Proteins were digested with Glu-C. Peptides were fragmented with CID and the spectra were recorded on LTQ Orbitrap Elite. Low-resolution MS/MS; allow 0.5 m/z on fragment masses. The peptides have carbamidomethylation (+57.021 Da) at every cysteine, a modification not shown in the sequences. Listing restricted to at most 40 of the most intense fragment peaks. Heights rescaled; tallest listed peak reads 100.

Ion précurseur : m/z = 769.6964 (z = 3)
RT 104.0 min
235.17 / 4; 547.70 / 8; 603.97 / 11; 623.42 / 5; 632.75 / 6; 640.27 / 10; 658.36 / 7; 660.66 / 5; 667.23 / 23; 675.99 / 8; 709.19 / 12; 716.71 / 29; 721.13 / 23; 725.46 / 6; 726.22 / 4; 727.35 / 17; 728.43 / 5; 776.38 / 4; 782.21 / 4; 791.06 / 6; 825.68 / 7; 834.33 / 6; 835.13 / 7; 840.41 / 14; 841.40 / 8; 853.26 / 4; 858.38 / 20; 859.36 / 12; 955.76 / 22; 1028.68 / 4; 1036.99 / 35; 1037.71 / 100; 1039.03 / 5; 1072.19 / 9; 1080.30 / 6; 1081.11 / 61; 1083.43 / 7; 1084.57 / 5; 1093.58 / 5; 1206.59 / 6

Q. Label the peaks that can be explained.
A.
* 235.17 = y2 +SE
* 640.27 = y5 +NKY
* 727.35 = y6 +S
* 858.38 = y7 +M
* 776.38 = b7
* 1093.58 = b10 +MDA
* 547.70 = b10^2
* 1206.59 = b11 +L
* 603.97 = b11^2
* 675.99 = b13^2 +GS
* 725.46 = b14^2 +V
* 791.06 = b15^2 +M
* 834.33 = b16^2 +S
* 955.76 = b18^2 +NK
* 1036.99 = b19^2 +Y
* 721.13 = b20^3 +S
* 709.19 = y6-H2O
* 840.41 = y7-H2O
* 1083.43 = y10-H2O
* 667.23 = b13-H2O^2 or b13-NH3^2
* 728.43 = y6+i
* 859.36 = y7+i
* 1084.57 = y10-H2O+i

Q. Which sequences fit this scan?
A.
  NFTSRAVMDALGSVMSNKYSE (99%)

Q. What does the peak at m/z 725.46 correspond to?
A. The peak at m/z 725.46 is the ion b14^2, which here means the first 14 residues (NFTSRAVMDALGSV), charge 2+.

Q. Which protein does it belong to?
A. Probable serine hydroxymethyltransferase, cytosolic (SPAC24C9.12c, O13972), residues 41 to 61.

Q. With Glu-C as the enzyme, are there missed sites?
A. It has none.